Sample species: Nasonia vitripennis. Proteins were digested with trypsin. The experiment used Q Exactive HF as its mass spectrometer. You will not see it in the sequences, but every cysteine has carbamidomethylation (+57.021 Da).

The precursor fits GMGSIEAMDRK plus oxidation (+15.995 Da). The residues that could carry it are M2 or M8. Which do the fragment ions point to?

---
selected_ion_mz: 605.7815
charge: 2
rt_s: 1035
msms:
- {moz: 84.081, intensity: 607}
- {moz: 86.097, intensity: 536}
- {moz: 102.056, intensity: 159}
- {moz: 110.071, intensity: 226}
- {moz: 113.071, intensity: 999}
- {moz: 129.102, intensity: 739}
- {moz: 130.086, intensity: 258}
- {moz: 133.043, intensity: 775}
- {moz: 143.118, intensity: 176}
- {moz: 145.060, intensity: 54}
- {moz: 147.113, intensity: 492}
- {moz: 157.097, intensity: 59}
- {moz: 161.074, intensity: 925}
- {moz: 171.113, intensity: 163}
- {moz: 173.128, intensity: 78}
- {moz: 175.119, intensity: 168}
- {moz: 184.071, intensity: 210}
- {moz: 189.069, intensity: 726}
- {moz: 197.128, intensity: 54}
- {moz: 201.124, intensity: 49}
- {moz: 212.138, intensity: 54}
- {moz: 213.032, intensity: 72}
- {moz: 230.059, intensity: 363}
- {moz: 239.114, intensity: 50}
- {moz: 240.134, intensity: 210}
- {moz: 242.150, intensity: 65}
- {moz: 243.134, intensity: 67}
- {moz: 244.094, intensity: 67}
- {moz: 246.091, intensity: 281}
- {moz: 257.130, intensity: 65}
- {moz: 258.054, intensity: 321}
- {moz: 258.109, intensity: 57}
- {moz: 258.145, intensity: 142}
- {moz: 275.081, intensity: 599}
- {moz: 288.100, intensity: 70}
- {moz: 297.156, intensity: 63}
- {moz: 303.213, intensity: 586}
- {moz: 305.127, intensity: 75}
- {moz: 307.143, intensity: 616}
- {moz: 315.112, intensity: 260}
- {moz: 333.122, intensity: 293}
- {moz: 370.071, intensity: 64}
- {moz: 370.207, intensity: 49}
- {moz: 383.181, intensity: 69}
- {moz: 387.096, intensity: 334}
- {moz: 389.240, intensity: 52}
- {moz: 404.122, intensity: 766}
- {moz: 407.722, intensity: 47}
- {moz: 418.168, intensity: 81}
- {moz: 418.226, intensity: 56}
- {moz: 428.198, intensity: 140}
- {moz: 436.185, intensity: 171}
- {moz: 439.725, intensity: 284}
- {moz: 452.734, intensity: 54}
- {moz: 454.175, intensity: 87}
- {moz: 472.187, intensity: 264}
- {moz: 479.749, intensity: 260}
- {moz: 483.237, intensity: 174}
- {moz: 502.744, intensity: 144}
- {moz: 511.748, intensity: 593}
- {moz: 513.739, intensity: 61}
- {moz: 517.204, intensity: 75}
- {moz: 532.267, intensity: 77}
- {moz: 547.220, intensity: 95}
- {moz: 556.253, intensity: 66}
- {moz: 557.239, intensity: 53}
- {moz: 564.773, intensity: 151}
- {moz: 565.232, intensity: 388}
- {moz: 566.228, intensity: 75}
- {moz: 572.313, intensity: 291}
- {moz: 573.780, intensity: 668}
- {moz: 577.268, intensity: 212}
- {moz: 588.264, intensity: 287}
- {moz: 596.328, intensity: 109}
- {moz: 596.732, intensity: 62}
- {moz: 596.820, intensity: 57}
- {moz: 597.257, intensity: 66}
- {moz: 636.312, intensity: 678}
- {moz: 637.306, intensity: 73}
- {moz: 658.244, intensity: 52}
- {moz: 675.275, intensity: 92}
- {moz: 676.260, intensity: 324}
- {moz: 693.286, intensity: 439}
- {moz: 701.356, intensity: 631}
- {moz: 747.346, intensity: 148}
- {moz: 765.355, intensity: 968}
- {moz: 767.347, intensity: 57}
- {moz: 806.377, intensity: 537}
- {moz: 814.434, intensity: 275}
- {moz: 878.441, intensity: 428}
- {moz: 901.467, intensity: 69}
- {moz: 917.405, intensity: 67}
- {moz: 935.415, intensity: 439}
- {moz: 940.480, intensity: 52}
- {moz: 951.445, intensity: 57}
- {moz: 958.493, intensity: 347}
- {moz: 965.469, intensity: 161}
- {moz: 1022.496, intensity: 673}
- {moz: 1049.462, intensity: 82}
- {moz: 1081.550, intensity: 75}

The site turns out to be M8: GMGSIEAM[Oxidation]DRK. What is seen for b2 at 189.069, y5 at 636.312 and y6 at 765.355 fits M8 and does not fit M2.

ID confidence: 0.99
Labelled peaks: y1 (147.113); y2 (303.213); y5 (636.312); y6 (765.355); y6++ (383.181); y7 (878.441); y7++ (439.725); y8 (965.469); y8++ (483.237); y9 (1022.496); y9++ (511.748); y10++ (577.268); b2 (189.069); b3 (246.091); b4 (333.122); y1-H2O (129.102); y1-NH3 (130.086); y5-CH4SO (572.313); y6-CH4SO (701.356); y6-H2O (747.346); y7-CH4SO++ (407.722); y8-CH4SO (901.467); y9-CH4SO (958.493); y9-CH4SO++ (479.749); y9-H2O++ (502.744); b4-H2O (315.112); b5-H2O (428.198); b6-H2O (557.239); a2 (161.074); a4 (305.127); prec-CH4SO++ (573.780); internal GSI-H2O (240.134); internal GSI (258.145); immonium K-NH3 (84.081); immonium L/I (86.097); immonium E (102.056)